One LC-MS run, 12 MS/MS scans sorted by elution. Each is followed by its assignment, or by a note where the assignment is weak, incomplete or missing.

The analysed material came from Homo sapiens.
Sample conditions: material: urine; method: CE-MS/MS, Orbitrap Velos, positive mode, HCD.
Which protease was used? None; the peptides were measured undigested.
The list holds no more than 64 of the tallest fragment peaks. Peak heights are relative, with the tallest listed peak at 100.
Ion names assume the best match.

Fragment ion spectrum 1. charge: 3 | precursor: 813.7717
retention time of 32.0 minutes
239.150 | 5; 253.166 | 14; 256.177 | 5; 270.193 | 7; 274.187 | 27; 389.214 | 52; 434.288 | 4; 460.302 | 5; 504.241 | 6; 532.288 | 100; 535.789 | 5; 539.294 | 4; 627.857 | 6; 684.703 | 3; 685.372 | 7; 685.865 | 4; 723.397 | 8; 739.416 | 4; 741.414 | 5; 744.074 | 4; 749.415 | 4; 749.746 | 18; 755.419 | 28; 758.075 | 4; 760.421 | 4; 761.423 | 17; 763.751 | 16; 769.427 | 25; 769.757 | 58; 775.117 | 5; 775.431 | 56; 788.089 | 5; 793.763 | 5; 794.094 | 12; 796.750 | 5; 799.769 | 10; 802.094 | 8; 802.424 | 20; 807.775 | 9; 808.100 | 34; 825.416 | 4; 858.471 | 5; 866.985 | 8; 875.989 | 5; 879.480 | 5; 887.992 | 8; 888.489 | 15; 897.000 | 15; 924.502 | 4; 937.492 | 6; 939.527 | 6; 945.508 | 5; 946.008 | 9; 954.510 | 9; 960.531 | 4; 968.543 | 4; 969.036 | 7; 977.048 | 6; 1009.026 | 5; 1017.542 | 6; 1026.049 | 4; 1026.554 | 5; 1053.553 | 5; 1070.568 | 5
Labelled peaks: 389.214 (y3 +VRD), 504.241 (y4 +D), 685.372 (y11++), 954.510 (y16++), 270.193 (b2 +LR), 532.288 (b4 +FD), 1070.568 (b9), 535.789 (b9++), 760.421 (b13++), 968.543 (b16++ +YPR), 1026.049 (b17++ +D), 945.508 (y16-H2O++), 946.008 (y16-NH3++), 253.166 (b2-NH3), 924.502 (b8-NH3), 1053.553 (b9-NH3), 1017.542 (b17-NH3++), 807.775 (precursor-H2O+++), 808.100 (precursor-NH3+++), 539.294 (int PVRGE), 1026.554 (b17++ isotope)
Proposed sequence: LRFDPVRGEVPPRYPRDVRD
Confidence: 0.90
Backbone bonds with an ion: 6 of 19

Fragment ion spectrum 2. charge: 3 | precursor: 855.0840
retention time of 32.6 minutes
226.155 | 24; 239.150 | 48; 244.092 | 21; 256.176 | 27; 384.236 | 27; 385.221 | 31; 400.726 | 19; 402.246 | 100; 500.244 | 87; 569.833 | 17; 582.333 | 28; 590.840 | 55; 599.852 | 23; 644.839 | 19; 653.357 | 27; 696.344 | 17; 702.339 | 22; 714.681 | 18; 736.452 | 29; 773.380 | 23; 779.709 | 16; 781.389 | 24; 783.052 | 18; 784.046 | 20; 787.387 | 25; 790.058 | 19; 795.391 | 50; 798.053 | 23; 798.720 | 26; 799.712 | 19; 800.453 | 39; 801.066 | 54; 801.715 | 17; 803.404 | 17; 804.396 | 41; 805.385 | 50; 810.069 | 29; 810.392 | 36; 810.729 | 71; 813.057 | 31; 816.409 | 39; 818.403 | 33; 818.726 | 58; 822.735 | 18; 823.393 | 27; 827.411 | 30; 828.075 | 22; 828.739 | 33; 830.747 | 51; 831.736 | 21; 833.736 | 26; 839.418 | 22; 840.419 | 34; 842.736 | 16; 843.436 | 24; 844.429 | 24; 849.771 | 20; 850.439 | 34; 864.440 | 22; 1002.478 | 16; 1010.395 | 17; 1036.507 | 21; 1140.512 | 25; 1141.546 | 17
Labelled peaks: no ion series assigned
Proposed sequence: not identified

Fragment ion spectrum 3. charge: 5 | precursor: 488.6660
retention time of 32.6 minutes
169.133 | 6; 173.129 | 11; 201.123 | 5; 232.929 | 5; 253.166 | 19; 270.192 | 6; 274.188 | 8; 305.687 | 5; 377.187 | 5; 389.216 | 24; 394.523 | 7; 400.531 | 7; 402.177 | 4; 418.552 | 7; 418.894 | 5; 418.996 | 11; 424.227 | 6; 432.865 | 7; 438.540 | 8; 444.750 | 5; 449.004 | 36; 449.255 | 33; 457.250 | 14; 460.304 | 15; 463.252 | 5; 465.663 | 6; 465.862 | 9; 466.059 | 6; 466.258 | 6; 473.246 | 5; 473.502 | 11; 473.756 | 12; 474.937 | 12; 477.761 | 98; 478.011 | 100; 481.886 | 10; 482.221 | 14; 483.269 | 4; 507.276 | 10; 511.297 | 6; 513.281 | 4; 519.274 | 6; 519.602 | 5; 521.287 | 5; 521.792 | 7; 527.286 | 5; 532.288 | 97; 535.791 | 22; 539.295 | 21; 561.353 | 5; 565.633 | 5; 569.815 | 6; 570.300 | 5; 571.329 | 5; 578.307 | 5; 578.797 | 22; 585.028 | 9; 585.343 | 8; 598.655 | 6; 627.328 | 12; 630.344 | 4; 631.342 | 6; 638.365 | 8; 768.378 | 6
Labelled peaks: 389.216 (y3 +VRD), 424.227 (y10+++), 457.250 (y11+++ +V), 519.274 (y13+++ +GE), 270.192 (b2 +LR), 532.288 (b4 +FD), 535.791 (b9++), 578.307 (y9-H2O++), 578.797 (y9-NH3++), 627.328 (y10-NH3++), 253.166 (b2-NH3), 539.295 (int PVRGE), 638.365 (int PVRGEV)
Proposed sequence: LRFDPVRGEVPPRYPRDVRD
Confidence: 0.90
Backbone bonds with an ion: 6 of 19

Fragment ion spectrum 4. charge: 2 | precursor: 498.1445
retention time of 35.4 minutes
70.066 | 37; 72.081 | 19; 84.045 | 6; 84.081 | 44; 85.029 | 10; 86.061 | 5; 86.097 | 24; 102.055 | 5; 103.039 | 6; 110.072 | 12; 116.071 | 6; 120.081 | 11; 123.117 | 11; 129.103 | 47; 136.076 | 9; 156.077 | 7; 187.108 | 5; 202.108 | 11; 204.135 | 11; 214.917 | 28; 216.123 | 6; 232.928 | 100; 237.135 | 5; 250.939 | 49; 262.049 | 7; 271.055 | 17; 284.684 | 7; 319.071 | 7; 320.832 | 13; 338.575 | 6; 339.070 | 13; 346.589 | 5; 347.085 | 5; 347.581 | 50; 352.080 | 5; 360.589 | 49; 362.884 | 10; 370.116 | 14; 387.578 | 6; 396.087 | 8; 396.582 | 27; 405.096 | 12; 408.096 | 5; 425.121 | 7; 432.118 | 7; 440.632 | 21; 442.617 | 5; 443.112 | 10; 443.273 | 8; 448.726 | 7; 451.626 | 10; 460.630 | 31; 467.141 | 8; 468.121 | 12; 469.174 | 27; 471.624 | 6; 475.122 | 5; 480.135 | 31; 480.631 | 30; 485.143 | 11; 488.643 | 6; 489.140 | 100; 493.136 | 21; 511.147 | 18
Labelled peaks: no ion series assigned
Proposed sequence: not identified

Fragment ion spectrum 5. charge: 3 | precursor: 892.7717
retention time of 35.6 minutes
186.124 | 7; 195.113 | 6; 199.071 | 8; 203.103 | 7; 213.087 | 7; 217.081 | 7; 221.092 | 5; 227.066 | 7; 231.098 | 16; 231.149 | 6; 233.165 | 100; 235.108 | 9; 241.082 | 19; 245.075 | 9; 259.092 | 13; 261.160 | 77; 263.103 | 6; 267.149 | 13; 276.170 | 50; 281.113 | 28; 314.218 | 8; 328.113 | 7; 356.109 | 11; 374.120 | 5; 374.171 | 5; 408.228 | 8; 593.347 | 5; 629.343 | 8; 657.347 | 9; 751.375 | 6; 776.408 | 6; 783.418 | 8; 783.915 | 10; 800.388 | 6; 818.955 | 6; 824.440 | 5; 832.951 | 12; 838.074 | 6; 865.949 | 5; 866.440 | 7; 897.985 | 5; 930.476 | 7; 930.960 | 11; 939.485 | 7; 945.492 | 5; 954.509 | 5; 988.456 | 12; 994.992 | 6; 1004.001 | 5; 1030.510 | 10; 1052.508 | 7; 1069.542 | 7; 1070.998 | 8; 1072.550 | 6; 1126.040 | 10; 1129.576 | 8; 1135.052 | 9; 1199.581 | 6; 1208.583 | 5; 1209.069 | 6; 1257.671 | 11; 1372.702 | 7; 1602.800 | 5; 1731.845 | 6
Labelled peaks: 281.113 (y2 +DF), 1070.998 (y17++), 1135.052 (y18++ +K), 1208.583 (y19++ +F), 261.160 (b2 +IF), 408.228 (b3 +F), 593.347 (b5 +KG), 783.418 (b12++), 832.951 (b13++ +V), 954.509 (b15++ +KD), 1069.542 (b17++ +TE), 263.103 (y2-H2O), 1126.040 (y18-H2O++), 1199.581 (y19-H2O++), 824.440 (b13-NH3++), 945.492 (b15-H2O++), 233.165 (a2), 186.124 (int KG), 199.071 (int DT-H2O), 203.103 (int TE-CO), 213.087 (int TE-H2O), 217.081 (int DT), 227.066 (int ED-H2O), 231.098 (int TE), 241.082 (int EE-H2O), 245.075 (int ED), 259.092 (int EE), 276.170 (int FK), 314.218 (int KGK), 356.109 (int EED-H2O), 374.120 (int EED), 374.171 (int PFE), 783.915 (b12++ isotope)
Proposed sequence: IFFKGKWERPFEVKDTEEEDF
Confidence: 0.90
Backbone bonds with an ion: 9 of 20

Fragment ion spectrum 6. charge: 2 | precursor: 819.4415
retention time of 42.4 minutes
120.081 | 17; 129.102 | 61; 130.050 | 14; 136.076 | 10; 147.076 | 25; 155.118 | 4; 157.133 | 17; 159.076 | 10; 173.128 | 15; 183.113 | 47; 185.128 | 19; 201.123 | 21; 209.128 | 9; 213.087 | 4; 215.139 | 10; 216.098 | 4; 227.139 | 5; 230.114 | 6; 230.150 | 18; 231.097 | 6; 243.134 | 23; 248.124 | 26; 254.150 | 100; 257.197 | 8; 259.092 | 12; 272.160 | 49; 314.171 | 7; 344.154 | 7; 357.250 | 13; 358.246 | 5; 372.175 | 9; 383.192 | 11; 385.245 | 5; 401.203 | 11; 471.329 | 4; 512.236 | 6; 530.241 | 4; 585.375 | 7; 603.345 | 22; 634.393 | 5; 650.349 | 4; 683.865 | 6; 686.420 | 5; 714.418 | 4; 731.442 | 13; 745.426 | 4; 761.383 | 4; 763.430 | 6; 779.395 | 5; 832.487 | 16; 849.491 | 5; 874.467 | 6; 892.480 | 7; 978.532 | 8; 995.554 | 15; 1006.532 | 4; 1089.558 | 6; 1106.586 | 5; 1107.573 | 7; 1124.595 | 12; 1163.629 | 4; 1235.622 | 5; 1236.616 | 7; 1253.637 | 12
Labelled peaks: 147.076 (y1 +Q), 248.124 (y2 +T), 603.345 (y5 +KLN), 731.442 (y6 +K), 832.487 (y7 +T), 995.554 (y8 +Y), 1124.595 (y9 +E), 1253.637 (y10 +E), 683.865 (y11++ +L), 201.123 (b2 +LS), 272.160 (b3 +A), 385.245 (b4 +L), 1163.629 (b10), 130.050 (y1-NH3), 230.114 (y2-H2O), 231.097 (y2-NH3), 344.154 (y3-H2O), 714.418 (y6-NH3), 978.532 (y8-NH3), 1106.586 (y9-H2O), 1107.573 (y9-NH3), 1235.622 (y10-H2O), 1236.616 (y10-NH3), 183.113 (b2-H2O), 254.150 (b3-H2O), 173.128 (a2), 357.250 (a4), 157.133 (int AL-CO), 159.076 (int SA), 185.128 (int AL), 215.139 (int LE-CO), 216.098 (int NT), 230.150 (int TK), 243.134 (int LE), 257.197 (int KK), 259.092 (int EE), 314.171 (int ALE), 358.246 (int TKK), 372.175 (int LEE), 401.203 (int SALE), 471.329 (int TKKL), 136.076 (immonium Y)
Proposed sequence: LSALEEYTKKLNTQ
Confidence: 0.99
Backbone bonds with an ion: 11 of 13

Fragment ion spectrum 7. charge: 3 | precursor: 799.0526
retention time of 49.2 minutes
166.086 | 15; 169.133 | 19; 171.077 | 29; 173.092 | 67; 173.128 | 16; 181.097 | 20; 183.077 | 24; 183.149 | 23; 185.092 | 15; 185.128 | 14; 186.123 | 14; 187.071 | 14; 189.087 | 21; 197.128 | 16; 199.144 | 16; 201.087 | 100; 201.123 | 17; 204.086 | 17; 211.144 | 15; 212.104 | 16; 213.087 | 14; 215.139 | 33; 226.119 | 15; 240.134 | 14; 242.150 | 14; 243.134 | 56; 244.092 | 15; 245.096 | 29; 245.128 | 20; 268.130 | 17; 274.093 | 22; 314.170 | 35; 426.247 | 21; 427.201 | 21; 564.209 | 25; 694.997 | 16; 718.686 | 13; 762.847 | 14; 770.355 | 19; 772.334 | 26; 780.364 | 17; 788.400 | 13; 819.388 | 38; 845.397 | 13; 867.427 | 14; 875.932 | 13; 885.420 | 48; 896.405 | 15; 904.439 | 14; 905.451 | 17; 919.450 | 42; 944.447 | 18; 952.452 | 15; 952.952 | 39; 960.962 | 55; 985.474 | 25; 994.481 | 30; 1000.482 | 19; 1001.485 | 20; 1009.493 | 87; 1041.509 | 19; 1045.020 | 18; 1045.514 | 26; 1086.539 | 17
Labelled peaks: no ion series assigned
Proposed sequence: unknown

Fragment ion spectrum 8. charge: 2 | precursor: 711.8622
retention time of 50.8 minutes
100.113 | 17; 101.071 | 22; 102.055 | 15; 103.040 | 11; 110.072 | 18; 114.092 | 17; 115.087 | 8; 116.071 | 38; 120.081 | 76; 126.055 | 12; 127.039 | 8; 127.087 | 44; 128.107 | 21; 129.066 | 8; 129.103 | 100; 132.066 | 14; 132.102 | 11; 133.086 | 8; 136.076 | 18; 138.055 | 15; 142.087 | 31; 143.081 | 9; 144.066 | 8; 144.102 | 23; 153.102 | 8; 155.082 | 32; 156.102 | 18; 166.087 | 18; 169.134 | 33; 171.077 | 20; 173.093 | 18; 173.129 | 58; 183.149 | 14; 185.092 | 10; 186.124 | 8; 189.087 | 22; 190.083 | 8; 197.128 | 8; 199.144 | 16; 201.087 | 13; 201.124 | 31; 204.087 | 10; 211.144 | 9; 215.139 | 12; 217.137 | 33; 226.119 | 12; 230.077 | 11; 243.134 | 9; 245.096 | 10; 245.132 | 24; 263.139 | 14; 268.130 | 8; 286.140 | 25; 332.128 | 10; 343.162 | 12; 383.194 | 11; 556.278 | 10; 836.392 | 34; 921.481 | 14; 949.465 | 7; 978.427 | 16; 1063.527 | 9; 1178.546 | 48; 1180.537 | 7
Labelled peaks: 132.102 (y1 +L), 201.124 (b2 +SI), 836.392 (b7), 1063.527 (b9 +LN), 1178.546 (b10 +D), 114.092 (y1-H2O), 173.129 (a2), 136.076 (immonium Y)
Proposed sequence: SISRDYNLNDIL
Confidence: 0.85
Backbone bonds with an ion: 5 of 11

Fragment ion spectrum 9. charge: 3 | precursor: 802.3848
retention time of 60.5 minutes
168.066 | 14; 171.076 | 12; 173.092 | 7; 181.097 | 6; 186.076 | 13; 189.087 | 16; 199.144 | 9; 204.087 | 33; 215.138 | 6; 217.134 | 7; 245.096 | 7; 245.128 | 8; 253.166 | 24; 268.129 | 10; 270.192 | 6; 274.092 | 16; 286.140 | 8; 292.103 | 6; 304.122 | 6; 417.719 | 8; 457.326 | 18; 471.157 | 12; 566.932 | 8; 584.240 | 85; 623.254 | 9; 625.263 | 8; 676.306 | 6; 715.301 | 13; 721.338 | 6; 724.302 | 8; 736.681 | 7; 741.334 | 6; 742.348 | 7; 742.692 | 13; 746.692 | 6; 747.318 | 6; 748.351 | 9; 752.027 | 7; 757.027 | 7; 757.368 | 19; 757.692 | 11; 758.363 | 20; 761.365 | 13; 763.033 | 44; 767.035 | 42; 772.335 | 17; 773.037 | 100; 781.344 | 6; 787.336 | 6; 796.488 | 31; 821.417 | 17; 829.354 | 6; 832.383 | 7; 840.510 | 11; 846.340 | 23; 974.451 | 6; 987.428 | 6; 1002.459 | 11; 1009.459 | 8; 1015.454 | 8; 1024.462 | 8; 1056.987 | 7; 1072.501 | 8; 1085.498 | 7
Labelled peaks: no ion series assigned
Proposed sequence: no peptide assigned

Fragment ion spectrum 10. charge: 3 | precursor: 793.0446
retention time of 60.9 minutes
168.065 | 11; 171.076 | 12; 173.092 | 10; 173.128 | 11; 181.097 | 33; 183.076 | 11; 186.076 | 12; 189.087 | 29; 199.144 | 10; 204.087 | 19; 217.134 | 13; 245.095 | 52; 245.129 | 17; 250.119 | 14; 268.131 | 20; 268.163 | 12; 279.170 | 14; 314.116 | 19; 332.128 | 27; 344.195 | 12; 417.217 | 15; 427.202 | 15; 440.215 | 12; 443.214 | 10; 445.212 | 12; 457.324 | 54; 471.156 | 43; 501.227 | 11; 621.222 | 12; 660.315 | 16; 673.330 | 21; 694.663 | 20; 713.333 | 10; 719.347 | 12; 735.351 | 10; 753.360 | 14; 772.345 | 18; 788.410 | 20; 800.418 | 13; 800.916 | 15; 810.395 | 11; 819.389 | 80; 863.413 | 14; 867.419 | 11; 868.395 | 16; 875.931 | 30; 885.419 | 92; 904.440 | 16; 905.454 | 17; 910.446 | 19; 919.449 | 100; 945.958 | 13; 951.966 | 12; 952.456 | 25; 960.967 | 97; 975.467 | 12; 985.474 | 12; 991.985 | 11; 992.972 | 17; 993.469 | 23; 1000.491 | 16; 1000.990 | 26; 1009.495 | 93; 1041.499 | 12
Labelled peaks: no ion series assigned
Proposed sequence: unassigned

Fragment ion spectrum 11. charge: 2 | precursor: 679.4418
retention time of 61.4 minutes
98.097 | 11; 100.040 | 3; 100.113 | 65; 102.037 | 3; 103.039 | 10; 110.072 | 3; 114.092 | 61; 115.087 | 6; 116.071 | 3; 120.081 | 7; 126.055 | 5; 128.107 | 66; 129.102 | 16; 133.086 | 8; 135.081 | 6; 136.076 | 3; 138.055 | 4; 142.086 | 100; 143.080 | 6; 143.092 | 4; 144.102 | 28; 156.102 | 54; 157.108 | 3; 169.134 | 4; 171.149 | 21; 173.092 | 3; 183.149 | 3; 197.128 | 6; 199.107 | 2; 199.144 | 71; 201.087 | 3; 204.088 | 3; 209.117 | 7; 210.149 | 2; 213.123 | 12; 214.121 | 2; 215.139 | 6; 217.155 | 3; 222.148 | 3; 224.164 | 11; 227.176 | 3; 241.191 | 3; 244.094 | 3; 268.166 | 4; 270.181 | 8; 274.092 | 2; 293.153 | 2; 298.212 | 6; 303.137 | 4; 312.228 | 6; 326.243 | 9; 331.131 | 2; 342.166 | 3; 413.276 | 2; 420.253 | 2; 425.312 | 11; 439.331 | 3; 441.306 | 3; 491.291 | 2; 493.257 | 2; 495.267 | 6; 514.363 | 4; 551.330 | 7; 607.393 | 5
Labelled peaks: no ion series assigned
Proposed sequence: unassigned

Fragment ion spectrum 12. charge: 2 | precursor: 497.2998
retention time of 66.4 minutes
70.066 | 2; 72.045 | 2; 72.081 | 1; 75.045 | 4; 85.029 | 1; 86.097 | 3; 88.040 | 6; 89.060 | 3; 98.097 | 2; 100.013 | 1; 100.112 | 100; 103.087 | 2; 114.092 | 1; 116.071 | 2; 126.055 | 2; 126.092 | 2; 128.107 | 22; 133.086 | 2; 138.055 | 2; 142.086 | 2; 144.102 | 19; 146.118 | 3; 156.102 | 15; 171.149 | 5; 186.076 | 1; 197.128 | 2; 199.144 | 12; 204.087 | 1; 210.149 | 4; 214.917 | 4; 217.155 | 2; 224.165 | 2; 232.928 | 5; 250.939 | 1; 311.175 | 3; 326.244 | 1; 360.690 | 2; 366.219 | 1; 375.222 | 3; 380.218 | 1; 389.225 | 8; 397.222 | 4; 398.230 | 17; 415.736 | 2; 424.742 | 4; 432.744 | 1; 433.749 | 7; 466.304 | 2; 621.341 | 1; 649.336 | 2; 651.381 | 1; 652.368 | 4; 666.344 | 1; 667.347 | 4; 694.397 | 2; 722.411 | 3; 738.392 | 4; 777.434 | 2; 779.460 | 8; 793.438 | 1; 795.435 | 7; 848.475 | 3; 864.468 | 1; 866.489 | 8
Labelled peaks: no ion series assigned
Proposed sequence: none found